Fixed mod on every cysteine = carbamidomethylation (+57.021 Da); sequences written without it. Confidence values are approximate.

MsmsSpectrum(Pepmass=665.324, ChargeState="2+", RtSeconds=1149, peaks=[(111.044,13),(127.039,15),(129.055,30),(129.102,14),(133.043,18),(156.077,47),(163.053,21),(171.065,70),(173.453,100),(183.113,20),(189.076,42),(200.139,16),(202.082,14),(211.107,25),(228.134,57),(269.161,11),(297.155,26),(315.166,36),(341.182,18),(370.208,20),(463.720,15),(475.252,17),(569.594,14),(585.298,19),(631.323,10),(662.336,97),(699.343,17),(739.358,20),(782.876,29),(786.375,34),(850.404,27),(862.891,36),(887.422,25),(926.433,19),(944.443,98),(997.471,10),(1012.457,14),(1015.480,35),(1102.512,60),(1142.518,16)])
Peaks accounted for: y1+ +H 156.077, y2+ +I 269.161, y3+ +T 370.208, y5+ +SQ 585.298, y6+ +N 699.343, y7+ +S 786.375, y8+ +T 887.422, y9+ +G 944.443, y10+ +A 1015.480, y11+ +S 1102.512, b2+ +LN 228.134, b3+ +S 315.166, y9-H2O+ 926.433, y9-H2O++ 463.720, y10-H2O+ 997.471, b2-NH3+ 211.107, b3-H2O+ 297.155, a2+ 200.139, NS internal 202.082
Sequence: LNSAGTSNSQTIH
Est. probability: 0.99
Theoretical neutral mass: 1328.6321 Da
Share of listed intensity explained: 48%
Backbone bonds with an ion: 10 of 12
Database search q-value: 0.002
Observed mass: 1328.633 Da
Termini: one end was not made by the enzyme
Order taken from the database: L1-N2, S9-Q10

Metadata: The study covers Sulfurospirillum multivorans and Sulfurospirillum cavolei NBRC 109482. Sample details: material: cells; extract: crude extract, short SDS gel cleanup. Digested with trypsin. Fragmentation was carried out by HCD, with Orbitrap Fusion as the instrument.